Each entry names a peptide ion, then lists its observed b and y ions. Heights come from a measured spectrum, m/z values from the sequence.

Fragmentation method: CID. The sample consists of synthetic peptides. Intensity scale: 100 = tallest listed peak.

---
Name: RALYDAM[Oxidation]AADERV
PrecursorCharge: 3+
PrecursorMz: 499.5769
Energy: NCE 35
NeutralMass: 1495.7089
masses: [274.187, 295.151, 330.669, 341.230, 345.682, 403.230, 404.187, 419.200, 439.705, 454.718, 490.237, 504.293, 518.257, 547.750, 589.294, 612.272, 619.320, 660.331, 690.357, 807.367, 837.392, 908.429]
heights: [3.0, 6.0, 10.0, 3.0, 8.0, 13.0, 47.0, 100.0, 13.0, 61.0, 25.0, 2.0, 62.0, 11.0, 55.0, 5.0, 13.0, 52.0, 61.0, 4.0, 14.0, 3.0]
annotation: ["y2", "y5^2+", "y6^2+", "b3", "b6^2+", "y3", "y7^2+", "b7^2+", "y8^2+", "b8^2+", "b9^2+", "b4", "y4", "b10^2+", "y5", "b11^2+", "b5", "y6", "b6", "y7", "b7", "b8"]

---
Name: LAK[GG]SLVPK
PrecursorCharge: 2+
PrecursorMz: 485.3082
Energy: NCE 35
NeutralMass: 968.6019
masses: [147.113, 185.128, 228.663, 244.166, 314.195, 343.234, 363.729, 393.248, 412.255, 427.266, 428.766, 456.318, 514.298, 543.350, 627.382, 726.451, 785.488, 823.504, 856.525]
heights: [2.0, 6.0, 2.0, 86.0, 1.0, 15.0, 2.0, 56.0, 1.0, 30.0, 65.0, 18.0, 4.0, 37.0, 12.0, 100.0, 34.0, 5.0, 6.0]
annotation: ["y1", "b2", "y4^2+", "y2", "b5^2+", "y3", "b6^2+", "y6^2+", "b7^2+", "b3", "y7^2+", "y4", "b4", "y5", "b5", "b6", "y6", "b7", "y7"]

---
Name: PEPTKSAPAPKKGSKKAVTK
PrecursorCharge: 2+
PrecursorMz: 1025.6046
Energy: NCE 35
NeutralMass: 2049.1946
masses: [418.266, 425.203, 546.361, 553.298, 640.330, 674.456, 711.367, 752.928, 761.488, 808.420, 813.507, 816.975, 818.509, 852.494, 879.457, 902.028, 912.557, 946.604, 952.552, 976.510, 1074.699, 1104.605, 1171.752, 1232.700, 1242.789, 1339.842, 1410.879, 1497.911, 1504.848, 1632.943]
heights: [2.0, 2.0, 4.0, 5.0, 2.0, 1.0, 8.0, 2.0, 2.0, 1.0, 1.0, 4.0, 6.0, 5.0, 7.0, 57.0, 100.0, 7.0, 29.0, 4.0, 1.0, 4.0, 10.0, 5.0, 1.0, 28.0, 7.0, 11.0, 3.0, 2.0]
annotation: ["y4", "b4", "y5", "b5", "b6", "y6", "b7", "b15^2+", "y7", "b8", "y16^2+", "b16^2+", "y8", "b17^2+", "b9", "b18^2+", "y18^2+", "y9", "b19^2+", "b10", "y10", "b11", "y11", "b12", "y12", "y13", "y14", "y15", "b15", "b16"]

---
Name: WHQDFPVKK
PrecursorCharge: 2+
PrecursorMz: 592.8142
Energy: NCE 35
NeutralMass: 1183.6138
masses: [275.208, 324.146, 374.276, 406.180, 431.245, 452.204, 471.329, 499.775, 519.761, 567.231, 618.397, 714.299, 733.424, 811.352, 861.483, 910.421, 998.542, 1038.516]
heights: [6.0, 86.0, 3.0, 1.0, 1.0, 13.0, 19.0, 62.0, 6.0, 42.0, 55.0, 23.0, 27.0, 2.0, 100.0, 30.0, 5.0, 27.0]
annotation: ["y2", "b2", "y3", "b6^2+", "y7^2+", "b3", "y4", "y8^2+", "b8^2+", "b4", "y5", "b5", "y6", "b6", "y7", "b7", "y8", "b8"]